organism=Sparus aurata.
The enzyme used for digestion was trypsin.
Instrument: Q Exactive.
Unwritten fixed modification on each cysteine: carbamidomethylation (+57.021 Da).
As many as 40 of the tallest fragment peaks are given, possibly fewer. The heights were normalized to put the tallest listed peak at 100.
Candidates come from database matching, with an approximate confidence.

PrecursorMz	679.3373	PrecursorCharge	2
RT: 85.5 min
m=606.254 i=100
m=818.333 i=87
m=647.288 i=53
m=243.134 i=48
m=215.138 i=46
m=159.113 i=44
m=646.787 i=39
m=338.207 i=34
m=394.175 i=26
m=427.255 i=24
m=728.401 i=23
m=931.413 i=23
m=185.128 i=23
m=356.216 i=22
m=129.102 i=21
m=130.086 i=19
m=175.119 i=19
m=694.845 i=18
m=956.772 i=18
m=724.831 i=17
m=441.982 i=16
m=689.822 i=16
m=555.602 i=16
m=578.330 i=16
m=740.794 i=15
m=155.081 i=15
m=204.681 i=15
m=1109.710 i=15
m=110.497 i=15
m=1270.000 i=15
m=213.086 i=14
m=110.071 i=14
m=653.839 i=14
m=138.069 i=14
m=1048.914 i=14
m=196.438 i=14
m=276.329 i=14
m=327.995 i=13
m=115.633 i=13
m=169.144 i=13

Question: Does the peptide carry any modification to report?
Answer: No, nothing to report.

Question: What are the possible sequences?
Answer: ELLALPDPDCSK - confident

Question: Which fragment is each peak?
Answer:
m/z 394.18: y3
m/z 606.25: y5
m/z 818.33: y7
m/z 931.41: y8
m/z 243.13: b2
m/z 356.22: b3
m/z 427.26: b4
m/z 129.10: y1-H2O
m/z 130.09: y1-NH3
m/z 338.21: b3-H2O
m/z 215.14: a2
m/z 185.13: LA internal
m/z 213.09: PD internal

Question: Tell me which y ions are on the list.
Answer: y3, y5, y7 and y8.

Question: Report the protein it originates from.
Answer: 6-phosphogluconolactonase (PGLS, A0A671XR35), residues 53 to 64.

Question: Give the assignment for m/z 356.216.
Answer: The ion b3 gives the peak at m/z 356.216; it corresponds to the first 3 residues (ELL), charge 1+.

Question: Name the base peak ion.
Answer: That peak, m/z 606.254, is y5: the last 5 residues (PDCSK), charge 1+.